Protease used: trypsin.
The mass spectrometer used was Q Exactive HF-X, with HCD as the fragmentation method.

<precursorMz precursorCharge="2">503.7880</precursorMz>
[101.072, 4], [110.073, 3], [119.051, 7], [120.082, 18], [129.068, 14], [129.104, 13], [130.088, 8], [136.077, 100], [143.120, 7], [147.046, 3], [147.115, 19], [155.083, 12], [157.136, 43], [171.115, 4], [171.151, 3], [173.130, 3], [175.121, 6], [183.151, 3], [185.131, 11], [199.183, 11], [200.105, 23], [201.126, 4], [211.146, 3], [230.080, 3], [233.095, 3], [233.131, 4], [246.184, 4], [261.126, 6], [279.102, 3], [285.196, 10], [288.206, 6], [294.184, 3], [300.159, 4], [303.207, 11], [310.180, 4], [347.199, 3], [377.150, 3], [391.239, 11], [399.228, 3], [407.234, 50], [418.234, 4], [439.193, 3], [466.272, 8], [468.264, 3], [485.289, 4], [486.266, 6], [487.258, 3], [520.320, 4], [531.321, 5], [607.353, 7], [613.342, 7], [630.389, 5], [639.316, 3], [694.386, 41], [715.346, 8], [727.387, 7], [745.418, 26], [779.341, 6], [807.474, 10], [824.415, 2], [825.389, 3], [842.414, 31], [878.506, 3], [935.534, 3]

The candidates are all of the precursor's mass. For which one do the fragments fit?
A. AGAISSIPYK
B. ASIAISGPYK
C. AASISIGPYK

Answer: A, AGAISSIPYK. Counting the matched b and y ions gives 13 for A, 5 for B and 5 for C.

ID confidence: secure, 99%
Peak labels:
ion	m/z
y1	147.12
y2	310.18
y3	407.23
y4	520.32
y5	607.35
y6	694.39
y7	807.47
y8	878.51
y9	935.53
y9^2	468.26
b2	129.07
b3	200.11
b6	487.26
y1-18	129.10
y1-17	130.09
a2	101.07
int. AI-28	157.14
int. IS-28	173.13
int. IP-28	183.15
int. AI	185.13
int. IS	201.13
int. IP	211.15
int. PY-28	233.13
int. PY	261.13
Imm-Y	136.08